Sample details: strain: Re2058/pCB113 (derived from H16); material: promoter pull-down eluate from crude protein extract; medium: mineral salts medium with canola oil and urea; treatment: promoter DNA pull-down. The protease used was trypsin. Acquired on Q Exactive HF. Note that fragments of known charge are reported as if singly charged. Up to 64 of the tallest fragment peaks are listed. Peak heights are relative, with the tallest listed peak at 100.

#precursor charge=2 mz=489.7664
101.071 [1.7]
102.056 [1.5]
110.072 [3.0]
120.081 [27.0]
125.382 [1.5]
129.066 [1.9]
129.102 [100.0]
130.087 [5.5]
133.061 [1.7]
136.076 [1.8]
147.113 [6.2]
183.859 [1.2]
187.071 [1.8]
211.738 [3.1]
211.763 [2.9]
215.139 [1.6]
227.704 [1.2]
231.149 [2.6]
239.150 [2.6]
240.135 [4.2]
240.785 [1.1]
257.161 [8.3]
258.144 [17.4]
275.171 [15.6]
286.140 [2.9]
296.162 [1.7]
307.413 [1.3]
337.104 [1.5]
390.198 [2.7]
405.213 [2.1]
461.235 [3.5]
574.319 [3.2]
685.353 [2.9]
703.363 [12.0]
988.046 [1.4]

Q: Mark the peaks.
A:
imm Q	101.071
imm E	102.056
imm F	120.081
y1-H2O	129.102
y1-NH3	130.087
y1	147.113
y2-H2O	257.161
y2-NH3	258.144
y2	275.171
y3	390.198
b3	405.213
y4	461.235
y5	574.319
y6-H2O	685.353
y6	703.363

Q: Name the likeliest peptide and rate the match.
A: FKELADQK - 99%

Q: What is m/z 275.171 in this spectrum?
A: The m/z 275.171 peak is y2, meaning the last 2 residues (QK), charge 1+.

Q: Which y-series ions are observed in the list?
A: y1, y2, y3, y4, y5 and y6.

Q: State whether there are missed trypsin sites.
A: Yes: after K2 (1 in all).

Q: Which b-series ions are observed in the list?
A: b3.